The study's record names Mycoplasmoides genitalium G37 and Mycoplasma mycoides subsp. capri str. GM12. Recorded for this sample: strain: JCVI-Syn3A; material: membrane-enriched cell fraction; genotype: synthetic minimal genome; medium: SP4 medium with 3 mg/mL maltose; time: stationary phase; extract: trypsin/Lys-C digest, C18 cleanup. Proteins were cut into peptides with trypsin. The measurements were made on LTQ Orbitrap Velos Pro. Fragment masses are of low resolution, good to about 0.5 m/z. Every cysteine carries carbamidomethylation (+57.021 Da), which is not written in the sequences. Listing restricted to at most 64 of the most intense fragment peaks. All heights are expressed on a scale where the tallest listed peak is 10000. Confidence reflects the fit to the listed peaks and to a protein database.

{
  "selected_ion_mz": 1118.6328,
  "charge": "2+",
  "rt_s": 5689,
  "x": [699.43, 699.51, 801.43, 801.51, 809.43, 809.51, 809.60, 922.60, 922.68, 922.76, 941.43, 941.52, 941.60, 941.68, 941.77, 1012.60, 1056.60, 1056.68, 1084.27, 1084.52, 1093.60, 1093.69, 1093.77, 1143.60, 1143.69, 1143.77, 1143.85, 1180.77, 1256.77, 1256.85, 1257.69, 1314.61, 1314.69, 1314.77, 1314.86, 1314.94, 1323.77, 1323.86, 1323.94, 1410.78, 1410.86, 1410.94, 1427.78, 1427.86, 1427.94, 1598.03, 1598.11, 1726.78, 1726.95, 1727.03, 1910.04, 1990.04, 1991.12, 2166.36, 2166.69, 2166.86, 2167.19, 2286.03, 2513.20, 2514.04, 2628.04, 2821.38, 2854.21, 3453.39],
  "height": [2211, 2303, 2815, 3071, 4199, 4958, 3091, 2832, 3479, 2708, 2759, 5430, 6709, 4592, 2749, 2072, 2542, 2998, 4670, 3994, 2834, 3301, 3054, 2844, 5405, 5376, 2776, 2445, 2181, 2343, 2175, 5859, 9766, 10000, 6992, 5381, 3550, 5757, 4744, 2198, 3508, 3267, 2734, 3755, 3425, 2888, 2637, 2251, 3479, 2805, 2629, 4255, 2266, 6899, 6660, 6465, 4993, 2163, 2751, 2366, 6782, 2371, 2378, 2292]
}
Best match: IVIAIGGNALGNSPTEQLEIVK, probability 90%
Modifications: none | Explained intensity: 21% | Bond coverage: 6 of 21 | Neutral mass: 2235.251 Da
Fragment matches: 809.51 b9, 922.68 b10, 941.60 y8-H2O, 1012.60 y20 2+, 1056.68 y9, 1093.69 b12, 1143.69 y10, 1180.77 b13, 1314.77 y12, 1410.78 y13-NH3, 1427.86 y13, 1726.95 y17